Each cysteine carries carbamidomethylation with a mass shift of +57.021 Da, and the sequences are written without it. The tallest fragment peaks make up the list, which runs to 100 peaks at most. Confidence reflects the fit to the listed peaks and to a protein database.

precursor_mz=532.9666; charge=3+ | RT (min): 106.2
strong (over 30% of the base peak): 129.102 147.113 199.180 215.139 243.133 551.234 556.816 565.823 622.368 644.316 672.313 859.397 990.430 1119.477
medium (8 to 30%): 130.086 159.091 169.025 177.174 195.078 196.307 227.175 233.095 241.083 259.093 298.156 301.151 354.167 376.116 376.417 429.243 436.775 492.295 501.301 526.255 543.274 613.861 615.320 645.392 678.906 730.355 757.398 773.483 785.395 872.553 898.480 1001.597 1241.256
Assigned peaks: 147.113 y1 +K | 645.392 y5 | 773.483 y6 +K | 872.553 y7 +V | 436.775 y7²⁺ | 1001.597 y8 +E | 501.301 y8²⁺ | 565.823 y9²⁺ +E | 622.368 y10²⁺ +L | 678.906 y11²⁺ +L | 241.083 b2 +[-17.0265]-QE | 354.167 b3 +L | 129.102 y1-H2O | 130.086 y1-NH3 | 492.295 y8-H2O²⁺ | 556.816 y9-H2O²⁺ | 613.861 y10-NH3²⁺
Suggested sequence: [-17.0265]-QELLEEVKKELQK
Estimated confidence: 0.99
Alternative assignments: nothing close
Formula: C71H121N17O24; Theoretical neutral mass: 1595.8770 Da; Share of listed intensity explained: 43%; Backbone bonds with an ion: 8 of 12; Protein: Vasodilator-stimulated phosphoprotein (VASP, P50552); Location: 349-361; Precursor neutral mass: 1595.878 Da

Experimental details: Sample origin: Homo sapiens. Recorded for this sample: material: L-PRF conditioned medium; extract: conditioned medium, 3 kDa ultrafiltration. The protein sample was treated with trypsin for digestion. How were the spectra acquired? On LTQ Orbitrap Elite, using HCD.